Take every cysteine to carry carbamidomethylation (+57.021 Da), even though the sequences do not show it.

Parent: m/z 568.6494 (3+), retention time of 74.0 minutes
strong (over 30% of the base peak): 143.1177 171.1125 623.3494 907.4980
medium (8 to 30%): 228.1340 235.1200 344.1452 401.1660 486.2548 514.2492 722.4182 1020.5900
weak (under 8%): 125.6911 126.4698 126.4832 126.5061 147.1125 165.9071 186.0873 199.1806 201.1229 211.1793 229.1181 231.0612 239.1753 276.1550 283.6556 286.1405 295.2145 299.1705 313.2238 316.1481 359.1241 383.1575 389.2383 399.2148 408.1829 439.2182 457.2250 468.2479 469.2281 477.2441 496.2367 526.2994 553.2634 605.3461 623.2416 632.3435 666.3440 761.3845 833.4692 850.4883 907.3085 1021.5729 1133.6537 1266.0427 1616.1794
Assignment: GLGIDDLIGQVPHLEK - very strong
Mods: none | Formula: C76H126N20O24 | Calculated monoisotopic mass: 1702.9254 Da | Precursor mass error: +0.6 ppm | Protein match: Glutamate--cysteine ligase (SMACR_03225, A0A8S8ZUE6) | Residues: 672-687
Labelled peaks: 143.1177 (a2) | 147.1125 (y1) | 171.1125 (b2) | 186.0873 (int GQ) | 201.1229 (int ID-CO) | 228.1340 (b3) | 229.1181 (int ID) | 231.0612 (int DD) | 235.1200 (int PH) | 276.1550 (y2) | 286.1405 (int GID) | 299.1705 (int IGQ) | 344.1452 (int IDD) | 389.2383 (y3) | 401.1660 (int GIDD) | 457.2250 (int IDDL) | 477.2441 (int PHLE) | 526.2994 (y4) | 553.2634 (b6-H2O) | 623.3494 (y5) | 666.3440 (b7-H2O) | 722.4182 (y6) | 907.4980 (y8) | 1020.5900 (y9)

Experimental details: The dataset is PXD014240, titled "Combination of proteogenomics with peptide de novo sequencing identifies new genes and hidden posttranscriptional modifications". The specimen is from Sordaria macrospora. Recorded for this sample: strain: R19027 (wild type); genotype: wild type; genome: PRJNA391581; material: mycelium; time: 7 days; medium: BMM liquid medium; method: trypsin digestion, pH 8. Proteins were digested with trypsin.